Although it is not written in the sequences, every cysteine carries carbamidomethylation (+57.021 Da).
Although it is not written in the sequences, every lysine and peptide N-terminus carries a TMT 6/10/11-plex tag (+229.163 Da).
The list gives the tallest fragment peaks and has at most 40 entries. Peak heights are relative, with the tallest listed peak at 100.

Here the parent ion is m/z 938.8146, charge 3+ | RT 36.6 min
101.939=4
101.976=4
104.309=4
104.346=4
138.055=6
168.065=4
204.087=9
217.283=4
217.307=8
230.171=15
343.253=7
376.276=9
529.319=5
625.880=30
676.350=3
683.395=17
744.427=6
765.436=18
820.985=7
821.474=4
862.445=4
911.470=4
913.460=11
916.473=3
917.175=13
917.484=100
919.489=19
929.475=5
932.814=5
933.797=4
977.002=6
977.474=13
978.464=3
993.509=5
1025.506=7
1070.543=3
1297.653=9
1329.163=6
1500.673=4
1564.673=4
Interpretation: LGEM[Oxidation]WN[Deamidated]NTAADDKQPYEK - 95%
Chemical formula: C115[13C]12H195N26[15N]3O40S; Error: +2.5 ppm; Backbone bonds with an ion: 9 of 17; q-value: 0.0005; Precursor neutral mass: 2813.422 Da
Annotated peaks:
| m/z | ion |
|---|---|
| 230.17 | whole tag |
| 343.25 | b1 |
| 376.28 | y1 |
| 529.32 | b3 |
| 625.88 | y6(2+) |
| 676.35 | b4 |
| 683.40 | y7(2+) |
| 765.44 | y4 |
| 862.45 | b5 |
| 913.46 | b6-CH4SO |
| 917.48 | parent-CH4SO(3+) |
| 919.49 | y12(2+) |
| 932.81 | parent-H2O(3+) |
| 977.00 | y13(2+) |
| 977.47 | b6 |
| 1025.51 | b14(2+) |
| 1500.67 | b12-CH4SO |
| 1564.67 | b12 |

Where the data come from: Biological source: Rattus norvegicus. Sample details: material: adenohypophysis; multiplexed conditions: negative control and GnRH (gonadorelin) treated. The protease used was trypsin. Mass spectrometer: Q Exactive HF. Fragmentation method: HCD.